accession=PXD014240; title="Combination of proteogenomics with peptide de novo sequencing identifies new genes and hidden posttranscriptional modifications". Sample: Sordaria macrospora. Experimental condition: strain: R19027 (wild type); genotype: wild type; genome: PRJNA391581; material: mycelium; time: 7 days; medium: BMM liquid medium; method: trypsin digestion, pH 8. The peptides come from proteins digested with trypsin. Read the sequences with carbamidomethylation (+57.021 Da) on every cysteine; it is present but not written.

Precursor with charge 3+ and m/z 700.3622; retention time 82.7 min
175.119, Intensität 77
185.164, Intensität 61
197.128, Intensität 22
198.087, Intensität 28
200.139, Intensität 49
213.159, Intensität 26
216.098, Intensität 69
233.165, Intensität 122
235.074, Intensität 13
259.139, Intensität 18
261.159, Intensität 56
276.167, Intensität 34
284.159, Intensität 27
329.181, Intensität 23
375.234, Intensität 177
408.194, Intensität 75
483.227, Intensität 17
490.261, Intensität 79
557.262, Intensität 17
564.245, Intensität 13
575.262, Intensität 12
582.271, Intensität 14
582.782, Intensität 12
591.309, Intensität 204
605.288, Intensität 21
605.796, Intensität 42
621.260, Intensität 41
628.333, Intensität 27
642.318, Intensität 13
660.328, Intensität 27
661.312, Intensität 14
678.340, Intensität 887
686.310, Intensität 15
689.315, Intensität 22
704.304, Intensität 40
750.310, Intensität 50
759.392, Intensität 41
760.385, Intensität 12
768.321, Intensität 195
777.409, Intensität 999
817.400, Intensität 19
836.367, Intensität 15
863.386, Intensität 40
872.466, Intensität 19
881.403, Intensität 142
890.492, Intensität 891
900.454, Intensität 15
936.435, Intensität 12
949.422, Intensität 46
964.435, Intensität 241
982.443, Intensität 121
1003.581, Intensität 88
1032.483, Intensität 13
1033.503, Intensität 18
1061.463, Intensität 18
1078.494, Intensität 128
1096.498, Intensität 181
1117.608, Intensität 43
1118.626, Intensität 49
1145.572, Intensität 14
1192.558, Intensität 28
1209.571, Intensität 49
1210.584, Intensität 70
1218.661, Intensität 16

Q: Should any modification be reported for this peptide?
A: Yes, list oxidation on M3.

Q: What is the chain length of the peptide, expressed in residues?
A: Residues: 19.

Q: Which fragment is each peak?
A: 777.409: y7, 890.492: y8, 678.340: y6, 964.435: b9-H2O, 591.309: y5, 768.321: b7, 1096.498: b10, 375.234: y3, 881.403: b8, 1078.494: b10-H2O, 233.165: a2, 1003.581: y9, 490.261: y4, 175.119: y1, 408.194: b3, 1210.584: b11 13C, 216.098: internal-TN, 185.164: internal-LV-CO, 261.159: b2, 750.310: b7-H2O, 1209.571: b11, 759.392: y7-H2O, 276.167: y2, 198.087: internal-TN-H2O, 1192.558: b11-NH3, 660.328: y6-H2O, 213.159: internal-LV, 329.181: internal-LTN, 259.139: y2-NH3, 1218.661: y11, 661.312: y6-NH3, 235.074: internal-M[Oxidation]S, 564.245: b5-H2O, 760.385: y7-NH3

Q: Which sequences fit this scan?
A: FLM[Oxidation]SSGELTNILVSTDVTR
Certainty: 99%

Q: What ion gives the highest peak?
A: Assignment for m/z 777.409: y7, i.e. the last 7 residues (VSTDVTR), charge 1+.

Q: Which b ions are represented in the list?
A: b2, b3, b7, b8, b10 and b11.

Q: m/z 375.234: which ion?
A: That peak, m/z 375.234, is y3: the last 3 residues (VTR), charge 1+.